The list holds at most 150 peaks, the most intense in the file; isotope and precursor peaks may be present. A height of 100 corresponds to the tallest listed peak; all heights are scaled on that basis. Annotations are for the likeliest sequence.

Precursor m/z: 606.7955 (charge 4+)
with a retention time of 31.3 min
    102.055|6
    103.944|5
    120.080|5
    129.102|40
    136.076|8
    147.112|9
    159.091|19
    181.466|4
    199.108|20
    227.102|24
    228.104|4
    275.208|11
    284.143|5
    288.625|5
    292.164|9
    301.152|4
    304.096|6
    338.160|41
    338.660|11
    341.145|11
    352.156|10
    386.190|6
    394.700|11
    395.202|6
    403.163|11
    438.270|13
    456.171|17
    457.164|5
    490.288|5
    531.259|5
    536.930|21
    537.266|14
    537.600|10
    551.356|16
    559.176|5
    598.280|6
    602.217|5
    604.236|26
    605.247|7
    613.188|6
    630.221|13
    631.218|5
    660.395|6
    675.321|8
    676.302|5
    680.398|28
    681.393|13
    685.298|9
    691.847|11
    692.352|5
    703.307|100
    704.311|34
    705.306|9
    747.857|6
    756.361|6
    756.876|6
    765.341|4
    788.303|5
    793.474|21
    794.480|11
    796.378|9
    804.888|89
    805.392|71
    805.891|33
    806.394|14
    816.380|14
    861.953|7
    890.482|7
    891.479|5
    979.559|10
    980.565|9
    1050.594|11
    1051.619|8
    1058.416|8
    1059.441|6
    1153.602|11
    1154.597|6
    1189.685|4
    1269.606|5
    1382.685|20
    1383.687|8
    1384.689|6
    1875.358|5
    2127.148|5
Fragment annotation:
y1 +K: 147.112
y2 +K: 275.208
y3 +Y: 438.270
y4 +I: 551.356
y5 +E: 680.398
y6 +I: 793.474
y7 +W: 979.559
y7^2: 490.288
y8 +A: 1050.594
y9 +C: 1153.602
y11 +ND: 1382.685
y11^2: 691.847
y12^2 +E: 756.361
y13^2 +P: 804.888
y13^3: 536.930
b3 +DGK: 301.152
b5 +C(pam)E: 604.236
b6 +V: 703.307
b6^2: 352.156
b7 +I: 816.380
y1-H2O: 129.102
y12-NH3^2: 747.857
y13-NH3^2: 796.378
b6-H2O: 685.298
internal PE-CO: 199.108
internal PE: 227.102
internal YK: 292.164
internal C(pam)E: 304.096
internal PEN: 341.145
internal C(pam)EV: 403.163
internal PEND: 456.171
internal KC(pam)EV: 531.259
internal PENDCA: 630.221
Imm-E: 102.055
Imm-Y: 136.076
Imm-W: 159.091
internal PE+i: 228.104
y13^3+i: 537.266
y13^3+2i: 537.600
y11^2+i: 692.352
b6+i: 704.311
y6+i: 794.480
y13^2+i: 805.392
y13^2+2i: 805.891
y13^2+3i: 806.394
y7+i: 980.565
y9+i: 1154.597
y11+i: 1383.687
y11+2i: 1384.689
Peptide: DGKC(pam)EVIPENDCAWIEIYKK (confidence 70%); something unlisted (confidence 30%)
Observed mass: 2423.153 Da

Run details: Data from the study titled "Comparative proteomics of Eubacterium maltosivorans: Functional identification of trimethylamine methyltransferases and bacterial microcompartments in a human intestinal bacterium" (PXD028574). The material is from Eubacterium maltosivorans. Sample conditions: material: cells; medium: basal medium with 2.5 g/L peptone and 2.5 g/L yeast extract; time: late exponential phase. Enzyme: trypsin. The measurements used Orbitrap Exploris 480 as the mass spectrometer and HCD for fragmentation.